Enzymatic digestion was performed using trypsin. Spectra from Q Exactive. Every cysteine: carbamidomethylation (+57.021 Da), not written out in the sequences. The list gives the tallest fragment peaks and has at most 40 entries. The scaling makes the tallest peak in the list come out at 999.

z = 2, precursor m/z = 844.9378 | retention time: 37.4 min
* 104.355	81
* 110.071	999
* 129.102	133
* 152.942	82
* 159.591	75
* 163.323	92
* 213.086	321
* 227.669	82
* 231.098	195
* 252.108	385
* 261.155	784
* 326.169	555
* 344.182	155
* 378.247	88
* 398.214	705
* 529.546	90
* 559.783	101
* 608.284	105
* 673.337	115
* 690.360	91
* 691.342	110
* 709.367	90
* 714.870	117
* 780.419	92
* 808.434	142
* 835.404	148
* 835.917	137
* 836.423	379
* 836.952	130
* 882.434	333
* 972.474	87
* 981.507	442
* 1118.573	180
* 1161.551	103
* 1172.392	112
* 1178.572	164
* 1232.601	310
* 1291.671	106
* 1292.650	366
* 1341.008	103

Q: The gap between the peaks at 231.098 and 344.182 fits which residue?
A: For a gap of 113.084, the match is leucine or isoleucine (L/I), with residue mass 113.084.

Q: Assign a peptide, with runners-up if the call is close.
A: ETLLNHVNEQIHNK
Certainty: 0.99

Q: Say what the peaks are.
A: 110.071 is imm. H | 261.155 is y2 | 398.214 is y3 | 326.169 is b3-H2O | 981.507 is y8 | 252.108 is int NH | 836.423 is prec-NH3^2 | 882.434 is y7 | 213.086 is b2-H2O | 1232.601 is y10 | 231.098 is b2 | 1118.573 is y9 | 1178.572 is b10 | 344.182 is b3 | 129.102 is y1-H2O | 714.870 is b12^2 | 691.342 is b6-NH3 | 1291.671 is b11 | 1161.551 is b10-NH3 | 559.783 is y9^2 | 780.419 is y13^2 | 690.360 is b6-H2O

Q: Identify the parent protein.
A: Uncharacterized protein (R4WCQ9), residues 168 to 181.